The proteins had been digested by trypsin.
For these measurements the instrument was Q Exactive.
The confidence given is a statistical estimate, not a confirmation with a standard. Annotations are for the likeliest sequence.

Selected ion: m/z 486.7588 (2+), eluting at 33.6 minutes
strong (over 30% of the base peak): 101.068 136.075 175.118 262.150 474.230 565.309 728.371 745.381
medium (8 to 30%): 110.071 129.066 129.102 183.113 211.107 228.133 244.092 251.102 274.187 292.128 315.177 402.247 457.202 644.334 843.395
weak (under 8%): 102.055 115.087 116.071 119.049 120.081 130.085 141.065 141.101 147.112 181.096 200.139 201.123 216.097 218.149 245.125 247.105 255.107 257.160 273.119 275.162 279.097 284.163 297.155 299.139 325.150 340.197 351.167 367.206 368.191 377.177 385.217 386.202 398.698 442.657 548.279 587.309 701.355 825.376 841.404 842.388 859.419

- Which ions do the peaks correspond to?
  y2 262.15; y4 474.23; y7 745.38; y1 175.12; y6 644.33; b2 228.13; y4-NH3 457.20; b2-NH3 211.11; a2 200.14; int NT 216.10; b4-H2O 368.19; int NTG-H2O 255.11; y8 859.42; y2-NH3 245.13; int NTG 273.12; y3 377.18; y5 587.31; b4 386.20

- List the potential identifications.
  LNTGIPDSR (firm)
Another precursor seems to contribute: GADYYQVR/2 at m/z 486.23, with b2 129.07; b3 244.09; y2 274.19; y3 402.25; y4 565.31; y5 728.37; y6 843.40